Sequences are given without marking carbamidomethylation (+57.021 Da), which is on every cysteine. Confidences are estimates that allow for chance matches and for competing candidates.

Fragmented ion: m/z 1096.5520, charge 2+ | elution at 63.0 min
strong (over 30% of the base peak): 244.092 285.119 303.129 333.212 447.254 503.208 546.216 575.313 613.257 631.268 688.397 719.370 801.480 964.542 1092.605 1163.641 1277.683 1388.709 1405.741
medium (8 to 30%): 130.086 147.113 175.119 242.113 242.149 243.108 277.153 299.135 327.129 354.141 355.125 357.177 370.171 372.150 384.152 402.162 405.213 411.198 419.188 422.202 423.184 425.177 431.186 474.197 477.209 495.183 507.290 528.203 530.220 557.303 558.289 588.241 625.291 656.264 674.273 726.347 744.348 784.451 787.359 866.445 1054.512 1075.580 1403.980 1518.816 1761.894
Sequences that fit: {"(carb)-TGTQDQIQNAQYLLQNSVK": "confident, 99%"}
Mods: carbamylation on the N-terminus; Formula: C92H150N28O34; Theoretical neutral mass: 2191.0869 Da; Mass error: +1.2 ppm; Cleavages seen: 15 of 18; From protein: Heterogeneous nuclear ribonucleoprotein K (HNRNPK, P61978); Organism: Homo sapiens; Precursor neutral mass: 2191.089 Da; Order not shown by the fragments: T1-T3, S17-V18
Fragment matches:
y1-NH3: 130.086
y1: 147.113
QI internal: 242.149
QN internal: 243.108
QD internal: 244.092
YL internal: 277.153
b3-H2O: 285.119
b3: 303.129
y3: 333.212
DQI internal: 357.177
QDQ internal: 372.150
GTQD internal: 402.162
QYL internal: 405.213
b4: 431.186
y4: 447.254
NAQY internal: 477.209
b5-H2O: 528.203
b5: 546.216
y5-H2O: 557.303
y5-NH3: 558.289
y5: 575.313
b6-H2O: 656.264
b6: 674.273
y6: 688.397
y7-NH3: 784.451
b7: 787.359
y7: 801.480
y8: 964.542
y9-NH3: 1075.580
y9: 1092.605
y10: 1163.641
y11: 1277.683
y12-NH3: 1388.709
y12: 1405.741
y13: 1518.816
y15: 1761.894

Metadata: The sample was taken from Homo sapiens. The sample: clinical group: histologically normal; time: adult; material: CD4+ T cells; extract: basic reversed-phase peptide fractionation; method: basic reversed-phase fractionation, LTQ Orbitrap Elite; fraction: 24. The experiment used HCD for fragmentation.